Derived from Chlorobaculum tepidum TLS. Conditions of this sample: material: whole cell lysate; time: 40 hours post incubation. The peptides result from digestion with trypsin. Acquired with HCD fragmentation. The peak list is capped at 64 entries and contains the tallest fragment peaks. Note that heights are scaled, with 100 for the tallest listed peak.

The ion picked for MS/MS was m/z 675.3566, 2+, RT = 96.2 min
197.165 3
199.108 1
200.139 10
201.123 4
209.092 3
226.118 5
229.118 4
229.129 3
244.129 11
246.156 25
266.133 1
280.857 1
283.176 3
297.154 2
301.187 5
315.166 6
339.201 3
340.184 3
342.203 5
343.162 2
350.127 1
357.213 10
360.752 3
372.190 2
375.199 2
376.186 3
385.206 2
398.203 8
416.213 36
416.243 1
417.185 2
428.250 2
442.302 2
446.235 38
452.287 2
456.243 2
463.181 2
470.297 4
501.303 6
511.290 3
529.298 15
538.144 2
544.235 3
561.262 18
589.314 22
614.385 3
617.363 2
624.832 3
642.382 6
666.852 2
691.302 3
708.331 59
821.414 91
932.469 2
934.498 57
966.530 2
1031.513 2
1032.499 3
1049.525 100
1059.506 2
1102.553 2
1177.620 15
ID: TAKDILFDAEAR
Conf.: 99%
Modifications: none | Chemical formula: C59H96N16O20 | Monoisotopic mass: 1348.6987 Da | Share of listed intensity explained: 92% | Bond coverage: 10 of 11 | Protein's organism: Chlorobaculum tepidum | Measured neutral mass: 1348.699 Da | Stretches of unproven order: A11-R12
Peaks accounted for:
246.156 y2
375.199 y3
446.235 y4
561.262 y5
708.331 y6
821.414 y7
934.498 y8
1049.525 y9
1177.620 y10
589.314 y10(2+)
624.832 y11(2+)
301.187 b3
416.213 b4
529.298 b5
642.382 b6
229.129 y2-NH3
544.235 y5-NH3
691.302 y6-NH3
1031.513 y9-H2O
1032.499 y9-NH3
283.176 b3-H2O
398.203 b4-H2O
511.290 b5-H2O
501.303 a5
614.385 a6
200.139 internal AK
201.123 internal DI-CO
229.118 internal DI
244.129 internal KD
315.166 internal AKD
342.203 internal DIL
357.213 internal KDI
376.186 internal LFD
428.250 internal AKDI
463.181 internal FDAE
470.297 internal KDIL